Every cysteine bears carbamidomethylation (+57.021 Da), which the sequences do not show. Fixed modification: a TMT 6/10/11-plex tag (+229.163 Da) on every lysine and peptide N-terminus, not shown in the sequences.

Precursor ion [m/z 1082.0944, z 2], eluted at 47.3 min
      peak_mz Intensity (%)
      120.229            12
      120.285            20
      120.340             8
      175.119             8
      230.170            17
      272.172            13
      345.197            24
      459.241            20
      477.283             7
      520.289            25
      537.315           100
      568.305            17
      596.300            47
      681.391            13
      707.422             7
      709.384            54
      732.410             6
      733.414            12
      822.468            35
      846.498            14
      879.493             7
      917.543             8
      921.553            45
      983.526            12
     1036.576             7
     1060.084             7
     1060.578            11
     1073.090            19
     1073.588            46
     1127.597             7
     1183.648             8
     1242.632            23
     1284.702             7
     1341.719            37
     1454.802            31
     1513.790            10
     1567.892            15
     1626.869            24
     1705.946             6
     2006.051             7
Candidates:
1. DNHLLGTFDLTGIPPAPR, very high
Modifications: only the fixed ones
Mass error: +2.6 ppm
Matched intensity: 84%
Bonds covered: 14 of 17
Protein: Endoplasmic reticulum chaperone BiP (Hspa5, P06761)
Protein positions: 475-492
Precursor neutral mass: 2162.174 Da
Order taken from the database: L10-T11, P14-A16
Peak identities: 537.315 y5, 709.384 b4, 596.300 b3, 1073.588 precursor-NH3++, 921.553 y9, 1341.719 y13, 822.468 b5, 1454.802 y14, 520.289 y5-NH3, 345.197 b1, 1626.869 b13, 1242.632 b9, 459.241 b2, 1073.090 precursor-H2O++, 230.170 tag ion, 568.305 a3, 1567.892 y15, 272.172 y2, 681.391 a4, 1513.790 b12, 1183.648 y11, 175.119 y1, 1127.597 b8, 1284.702 y12, 879.493 b6, 707.422 y7, 1036.576 y10

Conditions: The biological material was derived from Rattus norvegicus. Recorded for this sample: material: adenohypophysis; multiplexed conditions: negative control and GnRH (gonadorelin) treated. Peptides were produced with trypsin as the protease. Spectra from Q Exactive HF, fragmentation method HCD.